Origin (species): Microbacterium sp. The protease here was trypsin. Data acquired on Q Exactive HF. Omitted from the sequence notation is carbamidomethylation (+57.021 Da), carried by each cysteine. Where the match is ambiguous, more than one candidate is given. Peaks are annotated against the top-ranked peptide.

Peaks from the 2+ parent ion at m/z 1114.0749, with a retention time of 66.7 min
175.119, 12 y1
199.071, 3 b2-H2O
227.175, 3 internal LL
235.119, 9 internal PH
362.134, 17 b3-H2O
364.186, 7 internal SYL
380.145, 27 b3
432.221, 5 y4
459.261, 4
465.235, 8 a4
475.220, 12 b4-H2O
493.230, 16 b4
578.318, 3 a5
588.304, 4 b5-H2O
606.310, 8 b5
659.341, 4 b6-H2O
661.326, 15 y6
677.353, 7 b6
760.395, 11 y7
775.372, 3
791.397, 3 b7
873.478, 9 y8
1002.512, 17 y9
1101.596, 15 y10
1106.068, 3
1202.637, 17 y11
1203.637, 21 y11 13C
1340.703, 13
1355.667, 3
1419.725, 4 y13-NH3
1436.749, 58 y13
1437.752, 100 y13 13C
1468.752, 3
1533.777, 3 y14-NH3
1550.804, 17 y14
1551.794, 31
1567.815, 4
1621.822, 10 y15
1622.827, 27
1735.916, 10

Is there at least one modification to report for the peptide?
No, none.

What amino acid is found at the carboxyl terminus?
R = arginine.

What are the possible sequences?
{"ESYLLANPHTVEIVTQGAER": 0.99}

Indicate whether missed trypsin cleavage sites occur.
It has none.